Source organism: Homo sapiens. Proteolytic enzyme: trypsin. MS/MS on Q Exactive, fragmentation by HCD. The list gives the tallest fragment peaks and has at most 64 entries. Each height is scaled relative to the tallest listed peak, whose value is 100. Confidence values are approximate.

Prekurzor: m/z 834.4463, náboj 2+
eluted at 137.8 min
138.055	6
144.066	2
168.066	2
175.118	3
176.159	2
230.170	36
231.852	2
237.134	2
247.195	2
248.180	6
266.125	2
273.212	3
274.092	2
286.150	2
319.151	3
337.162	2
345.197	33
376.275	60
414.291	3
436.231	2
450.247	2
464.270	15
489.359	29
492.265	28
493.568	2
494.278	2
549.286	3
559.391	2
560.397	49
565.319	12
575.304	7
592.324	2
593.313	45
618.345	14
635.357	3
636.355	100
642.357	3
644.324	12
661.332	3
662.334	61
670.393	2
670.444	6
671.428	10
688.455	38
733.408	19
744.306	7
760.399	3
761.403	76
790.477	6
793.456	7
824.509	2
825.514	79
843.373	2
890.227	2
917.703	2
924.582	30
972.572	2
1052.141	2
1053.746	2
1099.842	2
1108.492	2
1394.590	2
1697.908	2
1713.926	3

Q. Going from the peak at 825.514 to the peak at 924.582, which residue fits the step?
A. A residue mass of 99.068, that of valine (V), matches the observed gap of 99.068.

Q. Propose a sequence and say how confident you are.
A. (tmt)-DFTC(triox)VHQALK(tmt) (prob. 90%)

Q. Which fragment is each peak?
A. 825.514 is y5 | 376.275 is y1 | 560.397 is y3 | 593.313 is b3 | 688.455 is y4 | 230.170 is whole tag | 345.197 is b1 | 924.582 is y6 | 489.359 is y2 | 492.265 is b2 | 464.270 is a2 | 565.319 is a3 | 671.428 is y4-NH3 | 744.306 is b4 | 575.304 is b3-H2O | 670.444 is y4-H2O | 266.125 is internal HQ | 337.162 is internal HQA | 237.134 is internal VH | 843.373 is b5 | 436.231 is internal VHQA | 1108.492 is b7 | 450.247 is internal HQAL

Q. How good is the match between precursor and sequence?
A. Since the calculated m/z is 834.4450, the error works out to +1.6 ppm.

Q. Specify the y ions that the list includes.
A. y1, y2, y3, y4, y5 and y6.

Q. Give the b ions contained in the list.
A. b1, b2, b3, b4, b5 and b7.